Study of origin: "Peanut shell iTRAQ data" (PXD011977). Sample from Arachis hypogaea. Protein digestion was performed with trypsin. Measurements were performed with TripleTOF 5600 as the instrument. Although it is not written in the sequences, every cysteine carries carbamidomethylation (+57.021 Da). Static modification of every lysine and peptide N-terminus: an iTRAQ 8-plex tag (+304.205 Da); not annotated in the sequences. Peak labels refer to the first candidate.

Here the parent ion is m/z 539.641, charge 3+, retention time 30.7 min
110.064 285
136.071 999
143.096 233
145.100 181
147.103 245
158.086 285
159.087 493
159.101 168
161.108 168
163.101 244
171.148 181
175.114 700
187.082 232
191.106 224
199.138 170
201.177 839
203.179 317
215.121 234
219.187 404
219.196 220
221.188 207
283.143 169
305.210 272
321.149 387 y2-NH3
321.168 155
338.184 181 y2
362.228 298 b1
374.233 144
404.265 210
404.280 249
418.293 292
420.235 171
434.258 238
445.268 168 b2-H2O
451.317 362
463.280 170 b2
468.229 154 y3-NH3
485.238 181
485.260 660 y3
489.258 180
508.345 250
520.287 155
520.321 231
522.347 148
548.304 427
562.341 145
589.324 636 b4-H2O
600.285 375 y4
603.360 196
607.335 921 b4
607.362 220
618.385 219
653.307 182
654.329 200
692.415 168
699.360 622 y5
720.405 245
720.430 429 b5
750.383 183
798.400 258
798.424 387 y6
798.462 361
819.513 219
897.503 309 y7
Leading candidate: GTGSLVVVDFYR
How sure: 99%
Monoisotopic mass: 1615.8877 Da
Explained intensity: 30%
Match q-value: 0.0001
From protein: Thioredoxin-like 4, chloroplastic (Ahy_A04g019220, A0A445DFI7)
Taxon: Arachis hypogaea
Neutral mass: 1615.901 Da